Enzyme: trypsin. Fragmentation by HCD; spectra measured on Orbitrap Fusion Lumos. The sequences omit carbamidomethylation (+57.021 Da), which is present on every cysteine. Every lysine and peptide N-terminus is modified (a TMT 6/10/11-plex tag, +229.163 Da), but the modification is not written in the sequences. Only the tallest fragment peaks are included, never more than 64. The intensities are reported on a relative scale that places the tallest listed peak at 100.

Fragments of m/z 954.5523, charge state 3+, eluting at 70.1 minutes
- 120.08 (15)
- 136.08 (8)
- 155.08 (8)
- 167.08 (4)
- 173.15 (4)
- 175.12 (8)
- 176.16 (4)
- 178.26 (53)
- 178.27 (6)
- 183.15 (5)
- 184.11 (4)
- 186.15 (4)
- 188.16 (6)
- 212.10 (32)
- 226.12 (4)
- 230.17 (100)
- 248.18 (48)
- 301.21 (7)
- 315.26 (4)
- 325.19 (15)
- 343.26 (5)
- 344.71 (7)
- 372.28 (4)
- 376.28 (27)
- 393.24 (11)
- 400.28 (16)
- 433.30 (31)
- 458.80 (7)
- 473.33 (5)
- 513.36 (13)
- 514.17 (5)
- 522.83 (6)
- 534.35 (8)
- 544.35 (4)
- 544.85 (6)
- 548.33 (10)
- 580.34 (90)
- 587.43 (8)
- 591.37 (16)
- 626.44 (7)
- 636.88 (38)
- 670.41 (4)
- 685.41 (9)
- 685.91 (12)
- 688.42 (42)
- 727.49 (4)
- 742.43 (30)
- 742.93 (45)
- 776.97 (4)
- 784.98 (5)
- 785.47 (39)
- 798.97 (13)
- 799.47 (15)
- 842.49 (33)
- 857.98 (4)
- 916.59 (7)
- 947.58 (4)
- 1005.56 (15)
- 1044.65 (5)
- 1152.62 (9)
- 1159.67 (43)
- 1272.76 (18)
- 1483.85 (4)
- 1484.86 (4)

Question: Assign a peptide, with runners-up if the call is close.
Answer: KSLEGADLPNLLFYGPPGTGK, almost certain

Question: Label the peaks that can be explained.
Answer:
F immonium: 120.08
Y immonium: 136.08
internal-GP: 155.08
internal-PN-28: 184.11
internal-PN: 212.10
whole tag: 230.17
internal-LPN: 325.19
y5^2: 344.71
y1: 376.28
y6^2: 393.24
y2: 433.30
b4^2: 458.80
b6^2: 522.83
y3: 534.35
b7^2: 580.34
b1: 587.43
y4: 591.37
b8^2: 636.88
y5-18: 670.41
b9^2: 685.41
b9^2 isotope: 685.91
y5: 688.42
b10^2: 742.43
b10^2 isotope: 742.93
y6: 785.47
b11^2: 798.97
b11^2 isotope: 799.47
y7: 842.49
b4: 916.59
y8: 1005.56
b6: 1044.65
y9: 1152.62
b7: 1159.67
b8: 1272.76
b10: 1483.85
b10 isotope: 1484.86

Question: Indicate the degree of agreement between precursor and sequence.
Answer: Calculation gives m/z 954.5508, hence an error of +1.5 ppm.

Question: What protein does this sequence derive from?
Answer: Replication factor C subunit 4 (H671_4g13170, A0A061I5N6), residues 118 to 138; it is shared, with other genes numbering 1.

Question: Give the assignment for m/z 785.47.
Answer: The identity of the m/z 785.47 peak is y6: the last 6 residues (PPGTGK), charge 1+.